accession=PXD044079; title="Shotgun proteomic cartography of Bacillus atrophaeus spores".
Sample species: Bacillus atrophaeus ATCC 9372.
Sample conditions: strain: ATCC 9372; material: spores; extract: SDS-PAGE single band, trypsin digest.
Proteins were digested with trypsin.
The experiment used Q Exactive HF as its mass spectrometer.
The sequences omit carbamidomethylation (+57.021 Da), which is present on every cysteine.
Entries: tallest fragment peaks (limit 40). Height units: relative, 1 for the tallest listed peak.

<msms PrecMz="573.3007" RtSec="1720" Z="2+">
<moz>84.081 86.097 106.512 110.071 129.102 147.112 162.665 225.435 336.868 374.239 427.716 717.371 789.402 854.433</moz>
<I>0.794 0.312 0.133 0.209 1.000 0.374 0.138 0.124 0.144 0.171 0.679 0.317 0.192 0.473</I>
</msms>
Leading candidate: KYHLDDNLK, 99%
PTMs: none | Calculated monoisotopic mass: 1144.5877 Da | Precursor mass error: -0.7 ppm | Explained intensity: 86% | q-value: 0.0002 | From protein: Bacteriocin-associated integral membrane protein (BATR1942_20270, A0ABM5M486) | Protein positions: 596-604 | Organism: Bacillus atrophaeus | Observed mass: 1144.587 Da | Order not fixed by the main ion series: K1-Y2, L4-D6, N7-L8
Explained peaks: 84.081 imm K-NH3, 86.097 imm L/I, 110.071 imm H, 129.102 y1-H2O, 147.112 y1, 374.239 y3, 427.716 y7^2, 717.371 y6, 854.433 y7